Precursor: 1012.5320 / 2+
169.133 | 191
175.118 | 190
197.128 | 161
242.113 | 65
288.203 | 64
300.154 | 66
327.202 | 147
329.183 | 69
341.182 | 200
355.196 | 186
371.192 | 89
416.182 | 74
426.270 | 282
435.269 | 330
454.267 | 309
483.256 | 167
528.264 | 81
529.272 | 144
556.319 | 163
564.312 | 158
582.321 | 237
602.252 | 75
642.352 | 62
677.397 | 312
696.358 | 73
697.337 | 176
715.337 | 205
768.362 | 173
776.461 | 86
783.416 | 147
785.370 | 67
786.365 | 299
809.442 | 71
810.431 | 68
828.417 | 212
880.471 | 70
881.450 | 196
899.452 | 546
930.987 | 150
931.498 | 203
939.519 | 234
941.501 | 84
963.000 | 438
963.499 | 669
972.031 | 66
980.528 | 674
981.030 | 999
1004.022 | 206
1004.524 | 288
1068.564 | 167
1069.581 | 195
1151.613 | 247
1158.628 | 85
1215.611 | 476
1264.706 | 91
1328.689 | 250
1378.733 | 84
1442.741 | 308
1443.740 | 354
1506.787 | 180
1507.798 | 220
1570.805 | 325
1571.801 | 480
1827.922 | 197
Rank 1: VPSGIQNLM[+15.9949]EYVLEFLR
Estimated probability: 99%
Measured neutral mass: 2023.049 Da
Stretches of unproven order: S3-G4
Ion assignments: 169.133 a2, 175.118 y1, 197.128 b2, 242.113 int. PSG, 288.203 y2, 341.182 b4, 355.196 int. PSGI, 426.270 a5, 435.269 y3, 454.267 b5, 483.256 int. PSGIQ, 564.312 y4, 582.321 b6, 677.397 y5, 696.358 b7, 776.461 y6, 809.442 b8, 939.519 y7, 963.000 y16²⁺, 963.499 y16²⁺ M+1, 980.528 prec-CH4SO²⁺, 981.030 prec-CH4SO²⁺ M+1, 1004.022 prec-NH3²⁺, 1004.524 prec-NH3²⁺ M+1, 1068.564 y8, 1151.613 y9-CH4SO, 1215.611 y9, 1328.689 y10, 1378.733 y11-CH4SO, 1442.741 y11, 1443.740 b13-NH3, 1506.787 y12-CH4SO, 1507.798 y12-CH4SO M+1, 1570.805 y12, 1571.801 b14-H2O, 1827.922 y15

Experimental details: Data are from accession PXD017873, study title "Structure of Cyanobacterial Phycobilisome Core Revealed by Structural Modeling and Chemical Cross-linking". In terms of species, the sample is from Synechocystis sp. PCC 6803 substr. GT-S. The sample: treatment: BS3 chemical cross-linking. The proteins were cleaved with trypsin. The experiment used Q Exactive HF as its mass spectrometer.